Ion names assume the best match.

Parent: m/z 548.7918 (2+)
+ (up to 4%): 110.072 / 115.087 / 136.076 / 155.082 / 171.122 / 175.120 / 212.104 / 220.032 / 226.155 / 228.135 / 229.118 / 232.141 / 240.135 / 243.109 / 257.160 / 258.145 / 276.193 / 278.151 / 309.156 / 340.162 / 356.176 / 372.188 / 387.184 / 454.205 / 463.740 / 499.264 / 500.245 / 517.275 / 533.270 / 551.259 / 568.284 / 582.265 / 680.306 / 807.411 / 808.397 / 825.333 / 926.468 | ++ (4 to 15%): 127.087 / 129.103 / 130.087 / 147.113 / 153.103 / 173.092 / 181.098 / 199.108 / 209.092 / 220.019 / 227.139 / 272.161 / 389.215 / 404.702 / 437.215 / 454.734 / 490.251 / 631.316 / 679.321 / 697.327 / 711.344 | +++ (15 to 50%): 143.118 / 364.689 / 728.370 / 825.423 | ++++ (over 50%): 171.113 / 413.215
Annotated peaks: 147.113 (y1) | 389.215 (y3) | 517.275 (y4) | 631.316 (y5) | 728.370 (y6) | 364.689 (y6(2+)) | 825.423 (y7) | 413.215 (y7(2+)) | 926.468 (y8) | 463.740 (y8(2+)) | 171.113 (b2) | 272.161 (b3) | 129.103 (y1-18) | 130.087 (y1-17) | 257.160 (y2-18) | 258.145 (y2-17) | 372.188 (y3-17) | 499.264 (y4-18) | 500.245 (y4-17) | 711.344 (y6-17) | 356.176 (y6-17(2+)) | 808.397 (y7-17) | 404.702 (y7-17(2+)) | 454.734 (y8-18(2+)) | 490.251 (y9-18(2+)) | 153.103 (b2-18) | 143.118 (a2) | 155.082 (int(AT-18)) | 173.092 (int(AT)) | 181.098 (int(TP-18)) | 199.108 (int(TP)) | 212.104 (int(PN)) | 243.109 (int(NQ)) | 309.156 (int(PPN)) | 340.162 (int(PNQ)) | 437.215 (int(PPNQ)) | 454.205 (int(PNQN)) | 551.259 (int(PPNQN)) | 582.265 (int(PNQNQ)) | 679.321 (int(PPNQNQ))
Best candidate: VATPPNQNQK - 99%
Chemical formula: C46H77N15O16
Error: +1.6 ppm
Matched intensity: 87%
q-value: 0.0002
Protein: Transmembrane protein 214 (TMEM214, Q6NUQ4)
Protein positions: 95-104
Organism: Homo sapiens
Measured neutral mass: 1095.569 Da
Residues the ladder does not order: V1-A2, N8-Q9

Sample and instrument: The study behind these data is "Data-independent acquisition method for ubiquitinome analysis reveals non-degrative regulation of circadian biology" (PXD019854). Species sampled: Homo sapiens. Conditions of this sample: strain: U2OS; material: cells; treatment: MG132 (proteasome inhibitor); dose: 10 µM; time: 4 h; medium: DMEM with 10% fetal bovine serum; extract: diGly (K-ε-GG) antibody enrichment; fraction: pool P1. The digestion used trypsin. These are HCD spectra acquired on Q Exactive.